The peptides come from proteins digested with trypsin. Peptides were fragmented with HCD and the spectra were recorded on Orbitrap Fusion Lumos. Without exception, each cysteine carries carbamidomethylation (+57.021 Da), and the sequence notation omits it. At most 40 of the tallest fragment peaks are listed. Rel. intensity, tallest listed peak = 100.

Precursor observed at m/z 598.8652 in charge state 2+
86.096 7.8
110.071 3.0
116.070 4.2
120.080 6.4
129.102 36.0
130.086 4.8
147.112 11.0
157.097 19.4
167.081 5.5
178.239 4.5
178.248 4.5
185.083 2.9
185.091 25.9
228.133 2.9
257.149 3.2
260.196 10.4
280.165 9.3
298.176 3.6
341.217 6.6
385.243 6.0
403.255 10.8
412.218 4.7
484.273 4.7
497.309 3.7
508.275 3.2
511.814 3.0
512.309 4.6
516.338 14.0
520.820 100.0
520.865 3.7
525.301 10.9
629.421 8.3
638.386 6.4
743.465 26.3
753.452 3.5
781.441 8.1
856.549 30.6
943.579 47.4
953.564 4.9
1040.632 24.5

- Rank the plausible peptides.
  GVPSINLIE[Methyl]IK - 0.90

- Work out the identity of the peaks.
  147.112 is y1+ | 260.196 is y2+ | 403.255 is y3+ | 516.338 is y4+ | 629.421 is y5+ | 743.465 is y6+ | 856.549 is y7+ | 943.579 is y8+ | 1040.632 is y9+ | 520.820 is y9++ | 157.097 is b2+ | 130.086 is y1-NH3+ | 385.243 is y3-H2O+ | 511.814 is y9-H2O++ | 512.309 is y9-NH3++ | 129.102 is a2+ | 167.081 is internal-PS-H2O | 185.091 is internal-PS | 228.133 is internal-IN | 257.149 is internal-IE[Methyl] | 280.165 is internal-PSI-H2O | 298.176 is internal-PSI | 341.217 is internal-INL | 412.218 is internal-PSIN | 484.273 is internal-NLIE[Methyl] | 525.301 is internal-PSINL | 638.386 is internal-PSINLI | 86.096 is imm L/I

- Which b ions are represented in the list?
  b2.

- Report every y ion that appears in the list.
  y1, y2, y3, y4, y5, y6, y7, y8 and y9.